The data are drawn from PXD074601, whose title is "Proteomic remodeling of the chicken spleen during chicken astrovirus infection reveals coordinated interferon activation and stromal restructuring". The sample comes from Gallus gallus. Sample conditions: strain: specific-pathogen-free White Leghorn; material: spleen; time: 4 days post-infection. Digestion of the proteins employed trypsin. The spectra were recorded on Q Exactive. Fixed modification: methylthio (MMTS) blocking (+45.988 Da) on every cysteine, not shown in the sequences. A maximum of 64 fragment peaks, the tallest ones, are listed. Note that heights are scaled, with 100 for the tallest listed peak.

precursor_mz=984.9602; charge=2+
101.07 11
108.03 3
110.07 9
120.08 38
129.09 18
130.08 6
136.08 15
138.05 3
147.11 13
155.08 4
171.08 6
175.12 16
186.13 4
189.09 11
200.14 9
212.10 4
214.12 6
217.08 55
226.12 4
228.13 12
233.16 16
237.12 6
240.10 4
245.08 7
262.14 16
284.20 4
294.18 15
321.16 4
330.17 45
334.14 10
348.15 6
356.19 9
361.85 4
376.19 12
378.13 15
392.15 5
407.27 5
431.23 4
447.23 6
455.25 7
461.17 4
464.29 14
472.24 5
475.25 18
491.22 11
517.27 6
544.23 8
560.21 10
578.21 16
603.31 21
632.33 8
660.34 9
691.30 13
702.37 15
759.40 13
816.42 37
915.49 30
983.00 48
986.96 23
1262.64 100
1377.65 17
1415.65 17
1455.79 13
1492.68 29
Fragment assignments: 147.11 -> y1; 262.14 -> y2; 475.25 -> y4; 603.31 -> y5; 702.37 -> y6; 816.42 -> y7; 915.49 -> y8; 1262.64 -> y11; 1377.65 -> y12; 1492.68 -> y13; 217.08 -> b2; 330.17 -> b3; 130.08 -> y1-17; 189.09 -> a2; 200.14 -> internal-VQ-28; 214.12 -> internal-VN; 228.13 -> internal-VQ; 348.15 -> internal-PSY; 376.19 -> internal-DLF; 378.13 -> internal-FDD; 447.23 -> internal-PSYV; 101.07 -> immonium Q; 120.08 -> immonium F; 136.08 -> immonium Y
Suggested sequence: TDLFDDPSYVNVQNVDK
Est. probability: 0.99
Lower-ranked matches: none found
Molecular formula: C86H129N21O32 | Theoretical neutral mass: 1967.9113 Da | Mass error: -2.7 ppm | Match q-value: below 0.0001 | Protein match: SHC-transforming protein 1 (SHC1, A0A1D5NYP8) | Position in protein: 456-472 | Organism: Gallus gallus | Residues the ladder does not order: T1-D2, P7-Y9, N14-V15